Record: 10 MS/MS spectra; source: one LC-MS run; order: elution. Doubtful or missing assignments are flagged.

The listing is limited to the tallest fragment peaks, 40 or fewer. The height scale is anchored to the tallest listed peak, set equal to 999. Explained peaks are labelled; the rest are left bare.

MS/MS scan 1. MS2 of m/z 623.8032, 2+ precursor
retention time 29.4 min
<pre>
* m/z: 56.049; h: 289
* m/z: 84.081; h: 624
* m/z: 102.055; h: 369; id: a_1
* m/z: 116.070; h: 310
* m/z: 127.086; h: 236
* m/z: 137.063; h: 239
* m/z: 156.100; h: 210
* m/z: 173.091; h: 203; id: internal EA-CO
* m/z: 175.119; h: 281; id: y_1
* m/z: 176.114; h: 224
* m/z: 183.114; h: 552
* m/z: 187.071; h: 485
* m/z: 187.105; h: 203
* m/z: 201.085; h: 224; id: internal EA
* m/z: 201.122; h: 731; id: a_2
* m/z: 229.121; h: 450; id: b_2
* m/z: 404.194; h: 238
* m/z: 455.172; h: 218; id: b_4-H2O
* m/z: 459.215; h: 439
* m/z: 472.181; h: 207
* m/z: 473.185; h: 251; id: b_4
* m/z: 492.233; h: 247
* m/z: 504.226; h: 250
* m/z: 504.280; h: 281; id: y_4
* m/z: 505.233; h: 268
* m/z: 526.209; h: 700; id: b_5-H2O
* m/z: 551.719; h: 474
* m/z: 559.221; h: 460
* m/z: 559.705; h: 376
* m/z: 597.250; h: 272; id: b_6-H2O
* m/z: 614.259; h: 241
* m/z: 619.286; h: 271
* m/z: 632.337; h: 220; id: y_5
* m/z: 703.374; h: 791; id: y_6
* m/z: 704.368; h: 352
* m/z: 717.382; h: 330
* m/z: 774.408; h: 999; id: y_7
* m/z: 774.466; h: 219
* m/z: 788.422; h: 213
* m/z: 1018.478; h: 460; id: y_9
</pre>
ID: EVDEAAQS(+27.99)TLR [0.65]; EVDEAAQST(+27.99)LR [0.25]
The doubt is over which residue is modified.

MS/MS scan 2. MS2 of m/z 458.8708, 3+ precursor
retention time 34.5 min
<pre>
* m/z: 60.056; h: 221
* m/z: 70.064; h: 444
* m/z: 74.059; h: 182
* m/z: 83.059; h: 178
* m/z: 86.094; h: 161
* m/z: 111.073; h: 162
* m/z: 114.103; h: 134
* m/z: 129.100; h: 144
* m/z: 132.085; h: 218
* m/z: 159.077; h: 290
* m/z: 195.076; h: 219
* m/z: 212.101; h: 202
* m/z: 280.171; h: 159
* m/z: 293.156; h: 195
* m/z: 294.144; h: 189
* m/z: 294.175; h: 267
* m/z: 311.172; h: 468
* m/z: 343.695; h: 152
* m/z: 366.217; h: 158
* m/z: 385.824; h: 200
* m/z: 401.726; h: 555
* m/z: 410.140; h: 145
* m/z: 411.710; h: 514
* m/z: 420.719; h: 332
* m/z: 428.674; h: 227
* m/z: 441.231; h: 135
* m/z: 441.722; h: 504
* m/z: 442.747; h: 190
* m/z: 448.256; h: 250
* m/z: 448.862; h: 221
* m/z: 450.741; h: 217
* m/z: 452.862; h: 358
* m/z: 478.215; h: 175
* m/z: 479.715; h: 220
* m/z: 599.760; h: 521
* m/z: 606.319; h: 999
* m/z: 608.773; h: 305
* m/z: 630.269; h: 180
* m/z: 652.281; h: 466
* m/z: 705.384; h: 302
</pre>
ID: no peptide assigned

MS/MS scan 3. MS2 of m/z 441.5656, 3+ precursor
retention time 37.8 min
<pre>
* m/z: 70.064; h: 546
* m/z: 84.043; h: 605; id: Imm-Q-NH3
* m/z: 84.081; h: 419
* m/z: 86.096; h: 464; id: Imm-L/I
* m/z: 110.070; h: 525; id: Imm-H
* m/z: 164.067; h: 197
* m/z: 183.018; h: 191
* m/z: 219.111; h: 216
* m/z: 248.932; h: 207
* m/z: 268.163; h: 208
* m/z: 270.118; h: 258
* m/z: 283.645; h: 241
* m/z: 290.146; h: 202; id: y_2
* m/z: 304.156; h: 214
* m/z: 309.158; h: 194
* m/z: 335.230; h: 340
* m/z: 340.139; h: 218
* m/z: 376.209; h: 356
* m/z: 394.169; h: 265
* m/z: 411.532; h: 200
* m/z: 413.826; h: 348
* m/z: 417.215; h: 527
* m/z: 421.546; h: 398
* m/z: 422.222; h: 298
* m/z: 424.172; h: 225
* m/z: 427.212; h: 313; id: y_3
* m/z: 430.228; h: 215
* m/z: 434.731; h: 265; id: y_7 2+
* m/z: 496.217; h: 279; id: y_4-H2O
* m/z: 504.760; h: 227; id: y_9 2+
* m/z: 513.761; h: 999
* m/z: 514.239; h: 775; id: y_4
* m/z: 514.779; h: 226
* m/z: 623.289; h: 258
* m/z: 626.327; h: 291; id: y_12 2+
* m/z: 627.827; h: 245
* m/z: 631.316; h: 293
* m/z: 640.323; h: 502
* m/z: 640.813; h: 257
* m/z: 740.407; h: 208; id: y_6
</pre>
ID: ASGVS(-18.01)AQLLSHDR [0.50]; AS(-18.01)GVSAQLLSHDR [0.35]
The doubt is over which residue is modified.

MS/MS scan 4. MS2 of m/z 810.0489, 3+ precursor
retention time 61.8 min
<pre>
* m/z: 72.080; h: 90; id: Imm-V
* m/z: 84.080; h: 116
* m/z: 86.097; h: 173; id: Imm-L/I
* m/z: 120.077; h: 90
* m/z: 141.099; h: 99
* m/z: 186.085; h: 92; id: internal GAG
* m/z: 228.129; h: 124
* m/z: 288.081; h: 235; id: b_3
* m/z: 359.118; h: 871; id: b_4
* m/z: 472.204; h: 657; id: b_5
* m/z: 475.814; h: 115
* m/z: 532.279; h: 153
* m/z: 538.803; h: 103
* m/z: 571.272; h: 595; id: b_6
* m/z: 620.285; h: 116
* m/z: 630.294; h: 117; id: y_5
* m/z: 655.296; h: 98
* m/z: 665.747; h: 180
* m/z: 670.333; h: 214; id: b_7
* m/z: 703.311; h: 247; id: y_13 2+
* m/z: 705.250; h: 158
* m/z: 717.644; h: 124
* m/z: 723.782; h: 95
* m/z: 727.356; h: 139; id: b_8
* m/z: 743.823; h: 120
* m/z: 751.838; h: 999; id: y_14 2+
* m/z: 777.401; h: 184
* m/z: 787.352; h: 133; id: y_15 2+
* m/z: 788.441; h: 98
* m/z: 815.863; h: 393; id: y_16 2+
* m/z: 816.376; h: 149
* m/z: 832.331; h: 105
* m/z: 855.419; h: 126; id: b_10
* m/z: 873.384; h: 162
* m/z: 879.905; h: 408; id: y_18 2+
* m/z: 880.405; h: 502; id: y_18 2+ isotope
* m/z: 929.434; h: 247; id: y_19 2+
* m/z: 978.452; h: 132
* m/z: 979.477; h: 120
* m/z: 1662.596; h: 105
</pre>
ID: (+27.99)-DSGAIVVGAGAPPPGTHGNDWGPDR [0.35]

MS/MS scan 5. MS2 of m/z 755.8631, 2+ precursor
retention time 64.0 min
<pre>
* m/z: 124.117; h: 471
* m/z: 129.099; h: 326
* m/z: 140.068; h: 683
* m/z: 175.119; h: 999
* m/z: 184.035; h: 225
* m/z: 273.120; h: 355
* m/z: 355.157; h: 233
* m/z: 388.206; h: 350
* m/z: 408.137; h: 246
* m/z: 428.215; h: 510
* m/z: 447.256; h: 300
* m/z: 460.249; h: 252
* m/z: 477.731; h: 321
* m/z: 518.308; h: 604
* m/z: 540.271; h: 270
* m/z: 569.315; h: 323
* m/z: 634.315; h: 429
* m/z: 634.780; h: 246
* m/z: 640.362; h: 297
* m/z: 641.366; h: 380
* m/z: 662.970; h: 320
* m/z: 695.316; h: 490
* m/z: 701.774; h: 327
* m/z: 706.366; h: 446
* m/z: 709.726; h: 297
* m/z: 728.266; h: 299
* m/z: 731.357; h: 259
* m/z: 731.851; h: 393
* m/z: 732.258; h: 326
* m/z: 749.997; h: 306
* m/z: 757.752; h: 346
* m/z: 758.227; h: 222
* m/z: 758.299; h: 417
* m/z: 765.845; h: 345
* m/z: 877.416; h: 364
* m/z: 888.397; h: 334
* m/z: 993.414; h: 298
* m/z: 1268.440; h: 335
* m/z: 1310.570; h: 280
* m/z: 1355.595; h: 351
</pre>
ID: no reliable match

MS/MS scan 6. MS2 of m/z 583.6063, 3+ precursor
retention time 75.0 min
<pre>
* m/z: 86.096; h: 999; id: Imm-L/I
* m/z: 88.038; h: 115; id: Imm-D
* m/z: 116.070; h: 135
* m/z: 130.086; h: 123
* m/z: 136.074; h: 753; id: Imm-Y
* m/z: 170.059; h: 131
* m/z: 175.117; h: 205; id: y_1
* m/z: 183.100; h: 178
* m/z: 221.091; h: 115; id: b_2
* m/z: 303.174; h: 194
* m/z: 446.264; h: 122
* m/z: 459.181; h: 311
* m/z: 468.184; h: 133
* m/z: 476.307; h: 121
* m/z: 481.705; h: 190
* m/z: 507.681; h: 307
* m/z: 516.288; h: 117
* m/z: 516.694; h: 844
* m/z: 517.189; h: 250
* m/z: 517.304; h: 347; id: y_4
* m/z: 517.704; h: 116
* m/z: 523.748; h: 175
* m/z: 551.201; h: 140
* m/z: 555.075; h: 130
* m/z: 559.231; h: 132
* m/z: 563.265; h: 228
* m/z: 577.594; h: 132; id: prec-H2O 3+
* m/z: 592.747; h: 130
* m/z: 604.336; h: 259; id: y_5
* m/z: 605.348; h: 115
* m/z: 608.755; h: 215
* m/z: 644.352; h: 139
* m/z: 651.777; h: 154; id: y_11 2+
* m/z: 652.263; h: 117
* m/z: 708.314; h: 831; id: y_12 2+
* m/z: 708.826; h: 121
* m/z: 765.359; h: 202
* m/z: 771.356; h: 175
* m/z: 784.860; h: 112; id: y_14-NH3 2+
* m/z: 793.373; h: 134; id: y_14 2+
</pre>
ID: YGILSTEDDISQTLR with a calcium ion in place of two protons (+37.947 Da); the site is not settled [0.90]

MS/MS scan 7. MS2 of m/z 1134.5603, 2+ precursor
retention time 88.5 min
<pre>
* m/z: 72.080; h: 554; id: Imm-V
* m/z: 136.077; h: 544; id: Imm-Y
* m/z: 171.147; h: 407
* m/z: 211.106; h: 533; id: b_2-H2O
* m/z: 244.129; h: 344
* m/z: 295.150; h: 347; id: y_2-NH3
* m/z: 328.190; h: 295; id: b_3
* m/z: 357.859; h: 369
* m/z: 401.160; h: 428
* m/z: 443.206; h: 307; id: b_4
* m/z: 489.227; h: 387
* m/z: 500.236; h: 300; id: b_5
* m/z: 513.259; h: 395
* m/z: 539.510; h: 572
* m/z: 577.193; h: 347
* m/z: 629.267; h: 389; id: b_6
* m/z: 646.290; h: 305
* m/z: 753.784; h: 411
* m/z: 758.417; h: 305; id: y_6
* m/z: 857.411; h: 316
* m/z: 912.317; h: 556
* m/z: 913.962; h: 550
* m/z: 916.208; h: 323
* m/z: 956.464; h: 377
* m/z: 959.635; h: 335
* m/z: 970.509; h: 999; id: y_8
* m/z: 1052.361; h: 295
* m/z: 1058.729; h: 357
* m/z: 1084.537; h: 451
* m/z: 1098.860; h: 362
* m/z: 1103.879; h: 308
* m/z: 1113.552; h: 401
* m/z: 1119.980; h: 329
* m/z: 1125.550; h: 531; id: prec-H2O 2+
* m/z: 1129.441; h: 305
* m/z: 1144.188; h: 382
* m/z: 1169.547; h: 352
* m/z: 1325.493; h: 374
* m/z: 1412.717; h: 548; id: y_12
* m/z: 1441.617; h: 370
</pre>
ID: (+27.99)-TVVDGEQVVDLDPDIGYLHR [0.40]

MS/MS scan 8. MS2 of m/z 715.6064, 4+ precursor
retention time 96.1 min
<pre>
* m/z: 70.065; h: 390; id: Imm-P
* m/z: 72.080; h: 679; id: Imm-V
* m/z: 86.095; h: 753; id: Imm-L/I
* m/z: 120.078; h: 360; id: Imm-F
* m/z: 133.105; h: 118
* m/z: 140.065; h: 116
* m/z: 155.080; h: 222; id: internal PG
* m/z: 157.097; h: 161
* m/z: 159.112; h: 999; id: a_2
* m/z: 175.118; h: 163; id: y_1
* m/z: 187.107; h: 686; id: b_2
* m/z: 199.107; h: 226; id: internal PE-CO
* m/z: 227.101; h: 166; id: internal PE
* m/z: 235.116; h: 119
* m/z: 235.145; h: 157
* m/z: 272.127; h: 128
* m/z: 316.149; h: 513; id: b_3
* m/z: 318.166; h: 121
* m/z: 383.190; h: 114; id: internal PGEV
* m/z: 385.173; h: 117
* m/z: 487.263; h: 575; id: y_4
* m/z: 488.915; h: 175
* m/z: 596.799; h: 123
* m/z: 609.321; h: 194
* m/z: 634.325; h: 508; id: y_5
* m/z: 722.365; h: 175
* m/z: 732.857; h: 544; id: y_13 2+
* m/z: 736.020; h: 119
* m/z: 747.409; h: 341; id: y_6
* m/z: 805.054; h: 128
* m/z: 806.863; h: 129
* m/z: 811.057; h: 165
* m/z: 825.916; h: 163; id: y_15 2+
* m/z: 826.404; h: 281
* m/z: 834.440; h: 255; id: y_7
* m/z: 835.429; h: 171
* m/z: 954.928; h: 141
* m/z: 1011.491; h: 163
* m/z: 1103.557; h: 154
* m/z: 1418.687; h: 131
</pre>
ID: SVELPEPSAEGISVPEPGEVSIFPSQR + a sodium ion in place of a proton (+21.982 Da) (site open) [0.40]

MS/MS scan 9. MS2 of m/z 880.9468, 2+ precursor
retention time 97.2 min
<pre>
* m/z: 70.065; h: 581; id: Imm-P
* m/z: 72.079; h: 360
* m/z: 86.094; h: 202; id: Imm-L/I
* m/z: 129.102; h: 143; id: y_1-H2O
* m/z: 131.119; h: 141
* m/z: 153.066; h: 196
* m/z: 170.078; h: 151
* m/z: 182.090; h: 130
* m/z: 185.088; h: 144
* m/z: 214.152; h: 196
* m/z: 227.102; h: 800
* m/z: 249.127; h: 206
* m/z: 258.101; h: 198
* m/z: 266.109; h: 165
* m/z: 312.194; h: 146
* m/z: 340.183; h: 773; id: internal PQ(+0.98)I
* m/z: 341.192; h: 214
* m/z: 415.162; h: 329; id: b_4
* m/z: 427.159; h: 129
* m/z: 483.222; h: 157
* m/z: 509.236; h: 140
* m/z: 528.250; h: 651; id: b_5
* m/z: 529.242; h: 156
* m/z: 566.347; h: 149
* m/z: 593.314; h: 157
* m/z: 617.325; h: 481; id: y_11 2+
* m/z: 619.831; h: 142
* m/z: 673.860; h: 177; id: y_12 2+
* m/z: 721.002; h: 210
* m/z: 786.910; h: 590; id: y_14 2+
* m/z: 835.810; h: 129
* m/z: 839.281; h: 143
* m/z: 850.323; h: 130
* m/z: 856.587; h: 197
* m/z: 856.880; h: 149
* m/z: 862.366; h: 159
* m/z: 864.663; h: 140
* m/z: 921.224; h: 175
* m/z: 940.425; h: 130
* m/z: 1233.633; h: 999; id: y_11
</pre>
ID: GMPQ(+0.98)IPIEIDSDGFIK [0.35]

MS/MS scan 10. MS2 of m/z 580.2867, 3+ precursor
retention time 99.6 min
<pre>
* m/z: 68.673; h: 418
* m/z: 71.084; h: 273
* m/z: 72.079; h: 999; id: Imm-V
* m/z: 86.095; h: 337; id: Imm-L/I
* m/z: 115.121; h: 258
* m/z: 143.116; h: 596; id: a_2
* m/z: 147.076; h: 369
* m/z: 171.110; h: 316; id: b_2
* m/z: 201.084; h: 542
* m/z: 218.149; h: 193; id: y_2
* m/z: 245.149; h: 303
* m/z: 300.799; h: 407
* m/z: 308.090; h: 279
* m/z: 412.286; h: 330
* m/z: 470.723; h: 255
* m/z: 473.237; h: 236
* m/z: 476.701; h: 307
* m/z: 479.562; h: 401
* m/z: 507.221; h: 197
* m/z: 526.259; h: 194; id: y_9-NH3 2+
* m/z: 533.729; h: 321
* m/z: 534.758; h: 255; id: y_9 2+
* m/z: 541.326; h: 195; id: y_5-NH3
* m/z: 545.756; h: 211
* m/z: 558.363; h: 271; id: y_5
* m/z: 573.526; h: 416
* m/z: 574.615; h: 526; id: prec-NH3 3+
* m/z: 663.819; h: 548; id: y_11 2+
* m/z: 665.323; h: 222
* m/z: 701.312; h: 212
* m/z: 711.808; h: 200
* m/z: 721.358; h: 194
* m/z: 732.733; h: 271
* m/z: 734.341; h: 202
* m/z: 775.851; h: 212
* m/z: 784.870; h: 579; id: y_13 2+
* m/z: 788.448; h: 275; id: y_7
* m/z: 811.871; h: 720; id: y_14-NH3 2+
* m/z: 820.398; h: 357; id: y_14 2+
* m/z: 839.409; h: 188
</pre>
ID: VAELEELETELLNAK and a calcium ion in place of two protons (+37.947 Da), position not fixed by the fragments [0.90]

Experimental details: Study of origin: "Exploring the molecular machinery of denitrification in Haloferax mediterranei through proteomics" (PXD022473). The sample was sourced from Haloferax mediterranei ATCC 33500. Proteolysis was carried out with trypsin. Fragmented by CID.